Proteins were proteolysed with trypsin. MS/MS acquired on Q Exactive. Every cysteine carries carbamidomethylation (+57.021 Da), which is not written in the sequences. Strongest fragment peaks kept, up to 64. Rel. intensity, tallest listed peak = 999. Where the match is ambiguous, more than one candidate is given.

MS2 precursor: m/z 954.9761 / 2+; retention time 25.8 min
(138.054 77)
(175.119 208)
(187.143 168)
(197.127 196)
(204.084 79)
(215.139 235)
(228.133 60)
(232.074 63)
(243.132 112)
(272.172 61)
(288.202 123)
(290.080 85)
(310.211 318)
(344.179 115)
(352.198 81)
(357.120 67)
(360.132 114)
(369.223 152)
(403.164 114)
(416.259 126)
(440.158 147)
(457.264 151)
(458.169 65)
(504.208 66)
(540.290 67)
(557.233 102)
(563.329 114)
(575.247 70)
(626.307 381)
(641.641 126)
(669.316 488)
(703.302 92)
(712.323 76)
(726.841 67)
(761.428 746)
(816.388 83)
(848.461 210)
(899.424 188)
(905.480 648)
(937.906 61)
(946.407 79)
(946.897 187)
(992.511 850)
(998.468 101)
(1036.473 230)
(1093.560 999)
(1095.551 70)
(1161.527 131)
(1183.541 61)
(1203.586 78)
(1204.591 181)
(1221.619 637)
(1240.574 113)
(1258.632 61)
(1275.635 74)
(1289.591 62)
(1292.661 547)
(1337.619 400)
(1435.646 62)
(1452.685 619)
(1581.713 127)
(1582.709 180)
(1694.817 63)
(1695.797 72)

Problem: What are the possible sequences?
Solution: ITLECAQTSGSPTFQLR
Confidence: firm, 99%
Next best: n/a

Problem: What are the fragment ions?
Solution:
| m/z | ion |
|---|---|
| 175.119 | y1 |
| 187.143 | a2 |
| 197.127 | b2-H2O |
| 215.139 | b2 |
| 232.074 | int(CA) |
| 243.132 | int(LE) |
| 288.202 | y2 |
| 290.080 | int(EC) |
| 310.211 | b3-H2O |
| 344.179 | int(TLE) |
| 360.132 | int(CAQ) |
| 403.164 | int(LEC) |
| 416.259 | y3 |
| 457.264 | b4 |
| 504.208 | int(TLEC) |
| 563.329 | y4 |
| 726.841 | y13++ |
| 761.428 | y6 |
| 816.388 | b7 |
| 848.461 | y7 |
| 899.424 | b8-H2O |
| 905.480 | y8 |
| 992.511 | y9 |
| 1093.560 | y10 |
| 1204.591 | y11-NH3 |
| 1221.619 | y11 |
| 1275.635 | y12-NH3 |
| 1292.661 | y12 |
| 1435.646 | y13-NH3 |
| 1452.685 | y13 |
| 1581.713 | y14 |
| 1582.709 | y14 M+1 |
| 1694.817 | y15 |

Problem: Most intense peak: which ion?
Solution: m/z 1093.560 = y10; the last 10 residues (TSGSPTFQLR), charge 1+.

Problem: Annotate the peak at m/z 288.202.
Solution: The ion observed at m/z 288.202 is y2. It represents the last 2 residues (LR), charge 1+.